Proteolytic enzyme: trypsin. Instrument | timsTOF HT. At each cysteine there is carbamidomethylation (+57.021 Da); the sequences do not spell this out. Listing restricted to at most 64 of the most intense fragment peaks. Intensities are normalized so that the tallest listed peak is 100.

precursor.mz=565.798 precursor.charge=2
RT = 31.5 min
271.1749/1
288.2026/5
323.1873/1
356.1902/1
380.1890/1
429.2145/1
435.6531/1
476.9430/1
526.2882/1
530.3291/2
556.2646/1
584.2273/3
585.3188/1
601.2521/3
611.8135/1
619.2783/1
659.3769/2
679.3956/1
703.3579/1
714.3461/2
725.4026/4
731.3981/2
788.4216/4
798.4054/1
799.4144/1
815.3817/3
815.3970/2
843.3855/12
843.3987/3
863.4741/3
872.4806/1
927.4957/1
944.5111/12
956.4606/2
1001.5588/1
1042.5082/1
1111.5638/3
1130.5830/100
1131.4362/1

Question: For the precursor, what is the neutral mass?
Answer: By the relation M = (m/z − 1.00728) × 2, M is 1129.581 Da.

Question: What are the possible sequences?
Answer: ADREEIEIR - secure, 99%

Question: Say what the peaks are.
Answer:
y2-NH3	271.1749
y2	288.2026
y4	530.3291
b5-NH3	584.2273
b5	601.2521
y5	659.3769
b6	714.3461
y6	788.4216
b7	843.3855
y7-NH3	927.4957
y7	944.5111
b8	956.4606
y8-NH3	1042.5082
precursor	1130.5830

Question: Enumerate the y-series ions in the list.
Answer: y2, y4, y5, y6 and y7.